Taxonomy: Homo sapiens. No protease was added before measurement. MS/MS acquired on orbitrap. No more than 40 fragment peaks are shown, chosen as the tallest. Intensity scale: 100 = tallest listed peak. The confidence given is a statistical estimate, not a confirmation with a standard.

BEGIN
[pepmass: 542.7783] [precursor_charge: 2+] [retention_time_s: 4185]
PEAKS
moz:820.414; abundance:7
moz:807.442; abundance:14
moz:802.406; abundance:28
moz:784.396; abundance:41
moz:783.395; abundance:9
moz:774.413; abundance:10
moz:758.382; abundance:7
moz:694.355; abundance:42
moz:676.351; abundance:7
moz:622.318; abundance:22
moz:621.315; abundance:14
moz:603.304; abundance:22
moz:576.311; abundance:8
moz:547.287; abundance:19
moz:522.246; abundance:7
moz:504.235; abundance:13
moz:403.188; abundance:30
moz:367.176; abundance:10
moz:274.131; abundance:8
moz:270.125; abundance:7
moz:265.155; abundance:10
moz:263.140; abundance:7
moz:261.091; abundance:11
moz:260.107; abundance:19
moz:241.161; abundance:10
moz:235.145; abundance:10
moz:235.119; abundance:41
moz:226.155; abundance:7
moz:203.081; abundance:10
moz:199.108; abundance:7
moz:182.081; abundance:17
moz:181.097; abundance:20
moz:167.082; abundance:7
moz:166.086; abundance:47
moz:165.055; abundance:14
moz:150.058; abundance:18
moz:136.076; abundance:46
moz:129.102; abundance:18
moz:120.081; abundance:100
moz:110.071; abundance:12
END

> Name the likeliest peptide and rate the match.
KPSSFFLQM, probability 99%

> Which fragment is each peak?
Imm-F 120.081, y1 150.058, b2 226.155, y2-H2O 260.107, y2-NH3 261.091, b5 547.287, b6-H2O 676.351, b6 694.355, b7 807.442

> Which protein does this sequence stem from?
Cordon-bleu protein-like 1 (COBLL1, Q53SF7), residues 863 to 871.

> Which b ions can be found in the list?
b2, b5, b6 and b7.

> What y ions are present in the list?
y1.

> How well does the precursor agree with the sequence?
m/z (calc) = 542.7784; error = -0.2 ppm.